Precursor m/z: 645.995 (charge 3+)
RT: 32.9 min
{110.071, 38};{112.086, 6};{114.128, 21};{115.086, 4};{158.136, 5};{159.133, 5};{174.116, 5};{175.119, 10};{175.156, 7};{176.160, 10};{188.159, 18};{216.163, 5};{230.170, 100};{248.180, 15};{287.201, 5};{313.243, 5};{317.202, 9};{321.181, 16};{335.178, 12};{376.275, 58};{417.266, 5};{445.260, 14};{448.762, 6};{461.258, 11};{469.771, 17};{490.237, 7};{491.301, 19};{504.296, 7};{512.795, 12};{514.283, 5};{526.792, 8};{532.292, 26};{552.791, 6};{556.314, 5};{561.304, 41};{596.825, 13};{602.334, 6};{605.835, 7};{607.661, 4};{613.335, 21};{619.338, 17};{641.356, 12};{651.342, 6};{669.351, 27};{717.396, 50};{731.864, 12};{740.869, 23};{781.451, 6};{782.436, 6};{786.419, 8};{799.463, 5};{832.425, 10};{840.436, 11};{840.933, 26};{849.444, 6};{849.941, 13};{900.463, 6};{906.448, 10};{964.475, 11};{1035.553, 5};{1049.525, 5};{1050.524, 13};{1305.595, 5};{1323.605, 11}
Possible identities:
#1 [TMT6plex]-SQSHLRNS[Phospho]PEDK[TMT6plex] - secure, 99%
Monoisotopic mass: 1934.9617 Da; Intensity explained: 60%; Bonds covered: 10 of 11; Protein's organism: Homo sapiens
Interpreted peaks: immonium H = 110.071, immonium R-NH3 = 112.086, tag ion = 230.170, b1 = 317.202, b4++ = 335.178, y1 = 376.275, a2 = 417.266, b2 = 445.260, b6-NH3++ = 461.258, b6++ = 469.771, y2 = 491.301, a3 = 504.296, b3-H2O = 514.283, b7++ = 526.792, b3 = 532.292, b8-H3PO4++ = 561.304, y3-H2O = 602.334, precursor-H3PO4+++ = 613.335, a4 = 641.356, b4-H2O = 651.342, b4 = 669.351, y4 = 717.396, b11-H3PO4++ = 731.864, b5 = 782.436, y5-H3PO4 = 786.419, y6-H3PO4 = 900.463, b7-NH3 = 1035.553

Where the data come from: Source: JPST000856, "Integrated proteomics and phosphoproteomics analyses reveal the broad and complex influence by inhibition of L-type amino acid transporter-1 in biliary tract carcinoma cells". The analysed material came from Homo sapiens. Enzymatic digestion was performed using trypsin. MS instrument: Q Exactive.